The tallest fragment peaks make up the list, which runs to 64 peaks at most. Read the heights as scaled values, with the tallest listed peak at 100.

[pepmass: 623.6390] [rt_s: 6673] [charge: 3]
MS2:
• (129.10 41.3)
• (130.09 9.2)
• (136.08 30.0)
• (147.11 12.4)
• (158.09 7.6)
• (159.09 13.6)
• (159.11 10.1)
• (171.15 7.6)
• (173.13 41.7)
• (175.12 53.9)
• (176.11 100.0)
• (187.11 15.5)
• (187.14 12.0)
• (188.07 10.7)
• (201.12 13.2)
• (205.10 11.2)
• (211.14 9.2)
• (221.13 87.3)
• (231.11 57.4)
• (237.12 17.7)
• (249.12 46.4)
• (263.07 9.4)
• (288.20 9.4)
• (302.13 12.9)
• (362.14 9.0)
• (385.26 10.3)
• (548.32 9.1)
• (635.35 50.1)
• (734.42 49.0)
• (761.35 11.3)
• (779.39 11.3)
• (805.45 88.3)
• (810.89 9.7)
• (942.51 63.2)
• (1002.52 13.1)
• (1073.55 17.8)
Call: FTVSVDM(+15.99)MHAVSYPLR
P(correct): 0.95
PTMs: oxidation on M7
Molecular formula: C83H129N21O24S2
Calculated monoisotopic mass: 1867.8961 Da
Backbone bonds with an ion: 10 of 15
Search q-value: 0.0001
Residues whose order the peaks leave open: F1-T2, V3-M7
Annotation: [(175.12, "y1"), (288.20, "y2"), (385.26, "y3"), (548.32, "y4"), (635.35, "y5"), (734.42, "y6"), (805.45, "y7"), (942.51, "y8"), (1073.55, "y9"), (810.89, "y14 2+"), (249.12, "b2"), (158.09, "y1-NH3"), (231.11, "b2-H2O"), (221.13, "a2"), (159.11, "internal-VS-CO"), (173.13, "internal-TV-CO"), (187.11, "internal-VS"), (201.12, "internal-TV"), (211.14, "internal-PL"), (263.07, "internal-DM(+15.99)"), (302.13, "internal-SVD"), (362.14, "internal-VDM(+15.99)"), (136.08, "immonium Y")]

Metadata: Enzyme: trypsin. The spectra were recorded on Q Exactive Plus.